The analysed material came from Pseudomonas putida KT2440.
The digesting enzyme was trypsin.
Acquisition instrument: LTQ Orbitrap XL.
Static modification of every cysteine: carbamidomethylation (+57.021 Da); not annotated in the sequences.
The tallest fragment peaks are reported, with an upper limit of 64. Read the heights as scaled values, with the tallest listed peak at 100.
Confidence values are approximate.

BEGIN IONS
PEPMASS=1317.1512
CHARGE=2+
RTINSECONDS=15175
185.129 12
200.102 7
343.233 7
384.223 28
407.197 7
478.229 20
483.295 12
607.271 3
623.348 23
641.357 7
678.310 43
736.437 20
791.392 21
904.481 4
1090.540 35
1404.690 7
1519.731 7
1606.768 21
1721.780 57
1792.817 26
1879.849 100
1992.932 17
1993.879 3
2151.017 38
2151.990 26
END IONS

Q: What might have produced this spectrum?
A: AIAQVGTISAN(+0.98)SDNSIGEIIAEAMEK
Conf.: 98%

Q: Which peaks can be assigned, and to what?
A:
ion	m/z
y3	407.197
y4	478.229
y5	607.271
y6	678.310
y7	791.392
y8	904.481
y10	1090.540
y13	1404.690
y14	1519.731
y15	1606.768
y16	1721.780
y17	1792.817
y18	1879.849
y19	1992.932
y21	2151.017
b2	185.129
b4	384.223
b5	483.295
b7	641.357
b7-H2O	623.348
b8-H2O	736.437
int(AQ)	200.102

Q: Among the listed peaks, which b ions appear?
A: b2, b4, b5 and b7.

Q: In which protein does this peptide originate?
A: Chaperonin GroEL (groEL, Q88N55), residues 143 to 168.

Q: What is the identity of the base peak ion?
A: For m/z 1879.849, the assignment is y18: the last 18 residues (SANSDNSIGEIIAEAMEK), charge 1+.